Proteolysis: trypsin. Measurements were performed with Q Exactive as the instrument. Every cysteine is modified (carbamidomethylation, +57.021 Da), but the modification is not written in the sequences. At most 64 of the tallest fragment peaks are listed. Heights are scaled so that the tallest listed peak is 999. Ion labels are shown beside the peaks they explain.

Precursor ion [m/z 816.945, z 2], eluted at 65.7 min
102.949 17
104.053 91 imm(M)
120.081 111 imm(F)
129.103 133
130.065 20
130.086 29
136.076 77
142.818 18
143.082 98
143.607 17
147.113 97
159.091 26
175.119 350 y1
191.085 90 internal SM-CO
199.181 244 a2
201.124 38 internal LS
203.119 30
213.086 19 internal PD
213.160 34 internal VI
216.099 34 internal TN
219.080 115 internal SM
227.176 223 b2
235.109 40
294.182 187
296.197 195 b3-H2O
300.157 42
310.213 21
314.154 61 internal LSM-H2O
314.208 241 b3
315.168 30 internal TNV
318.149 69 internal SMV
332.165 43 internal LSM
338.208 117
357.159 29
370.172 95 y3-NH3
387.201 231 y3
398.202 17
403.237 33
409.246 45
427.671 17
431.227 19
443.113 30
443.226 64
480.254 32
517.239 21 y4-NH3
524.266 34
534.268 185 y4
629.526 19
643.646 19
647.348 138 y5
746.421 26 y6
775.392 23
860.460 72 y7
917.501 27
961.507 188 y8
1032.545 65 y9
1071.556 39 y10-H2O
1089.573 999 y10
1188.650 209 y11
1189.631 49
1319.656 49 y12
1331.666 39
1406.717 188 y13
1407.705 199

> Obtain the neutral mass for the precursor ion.
1631.875 Da. Working: subtract the proton mass 1.00728 from the m/z, then multiply by 2.

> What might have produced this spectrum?
#1 ILSMVGATNVIFPDR, 0.99

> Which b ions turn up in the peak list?
b2 and b3.